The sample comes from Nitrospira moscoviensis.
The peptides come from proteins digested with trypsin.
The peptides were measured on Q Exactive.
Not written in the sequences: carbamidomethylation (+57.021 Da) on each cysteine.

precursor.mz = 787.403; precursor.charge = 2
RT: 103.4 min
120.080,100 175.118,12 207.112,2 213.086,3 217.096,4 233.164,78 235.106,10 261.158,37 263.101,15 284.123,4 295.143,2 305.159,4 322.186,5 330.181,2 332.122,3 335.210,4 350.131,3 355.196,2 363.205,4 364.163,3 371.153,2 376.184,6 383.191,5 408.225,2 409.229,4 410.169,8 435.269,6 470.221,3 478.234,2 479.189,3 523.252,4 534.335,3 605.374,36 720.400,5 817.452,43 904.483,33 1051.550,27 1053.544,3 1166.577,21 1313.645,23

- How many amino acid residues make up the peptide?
  Residues: 13.

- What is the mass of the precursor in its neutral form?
  It is 1572.791 Da, since (m/z − 1.00728) × 2 gives that value.

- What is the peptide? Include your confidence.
  * FLFDFSPDAVIFR [99%]

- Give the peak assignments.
  imm. F at 120.080, a2 at 233.164, y7 at 817.452, b2 at 261.158, y5 at 605.374, y8 at 904.483, y9 at 1051.550, y11 at 1313.645, y10 at 1166.577, int(FD) at 263.101, y1 at 175.118, int(FS) at 235.106, int(FDF) at 410.169, int(LFD) at 376.184, y3 at 435.269, y2 at 322.186, int(PDAV) at 383.191, y6 at 720.400, y7^2+ at 409.229, b4 at 523.252, int(FS-H2O) at 217.096, int(PDA) at 284.123, y2-NH3 at 305.159, int(DFS-H2O) at 332.122, y4 at 534.335, int(DFS) at 350.131, int(PD) at 213.086, b3 at 408.225, int(FS-CO) at 207.112, int(SPDA) at 371.153

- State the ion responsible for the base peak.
  Ion: imm. F. m/z: 120.080. Corresponds to the immonium ion of phenylalanine.

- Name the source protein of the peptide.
  CRISPR-associated protein Cas7/Cst2/DevR (devR, A0A0K2GBH8), residues 218 to 230.